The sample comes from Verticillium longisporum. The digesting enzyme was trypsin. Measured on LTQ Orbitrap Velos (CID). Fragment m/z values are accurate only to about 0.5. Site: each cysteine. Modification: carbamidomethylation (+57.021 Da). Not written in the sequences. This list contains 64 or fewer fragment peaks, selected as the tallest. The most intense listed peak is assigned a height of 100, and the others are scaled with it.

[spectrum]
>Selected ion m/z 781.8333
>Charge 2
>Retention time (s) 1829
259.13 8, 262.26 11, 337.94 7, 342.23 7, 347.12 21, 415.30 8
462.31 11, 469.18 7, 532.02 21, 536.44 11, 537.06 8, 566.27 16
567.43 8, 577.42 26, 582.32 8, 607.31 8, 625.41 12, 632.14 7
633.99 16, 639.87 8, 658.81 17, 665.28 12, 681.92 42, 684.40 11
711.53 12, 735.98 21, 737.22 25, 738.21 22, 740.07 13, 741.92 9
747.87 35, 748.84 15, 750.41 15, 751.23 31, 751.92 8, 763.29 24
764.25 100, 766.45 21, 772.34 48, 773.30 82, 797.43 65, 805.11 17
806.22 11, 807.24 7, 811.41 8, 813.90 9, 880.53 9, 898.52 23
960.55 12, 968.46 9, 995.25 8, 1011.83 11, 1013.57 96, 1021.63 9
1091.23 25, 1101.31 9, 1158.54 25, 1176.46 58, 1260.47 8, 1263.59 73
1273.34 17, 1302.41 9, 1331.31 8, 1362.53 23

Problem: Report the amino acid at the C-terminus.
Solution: Residue: arginine (R).

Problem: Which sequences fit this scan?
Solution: VTVSYDTGYDDGDR (99%)

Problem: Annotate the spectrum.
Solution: y9 at 1013.57 | prec-H2O²⁺ at 773.30 | y11 at 1263.59 | y7 at 797.43 | y10 at 1176.46 | y12²⁺ at 681.92 | y5 at 577.42 | y10-H2O at 1158.54 | y12 at 1362.53 | y8 at 898.52 | y3 at 347.12 | b7 at 766.45 | b6 at 665.28 | y4 at 462.31 | b9-H2O at 968.46 | y8-H2O at 880.53 | y11²⁺ at 632.14

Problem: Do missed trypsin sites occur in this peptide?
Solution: Missed sites: 0.

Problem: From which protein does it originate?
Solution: Uncharacterized protein (BN1708_004297, A0A0G4LZS2), residues 159 to 172; the same sequence is also encoded elsewhere (other genes: 3).

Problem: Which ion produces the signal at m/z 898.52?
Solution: For m/z 898.52, the assignment is y8: the last 8 residues (TGYDDGDR), charge 1+.

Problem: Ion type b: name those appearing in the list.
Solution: b6 and b7.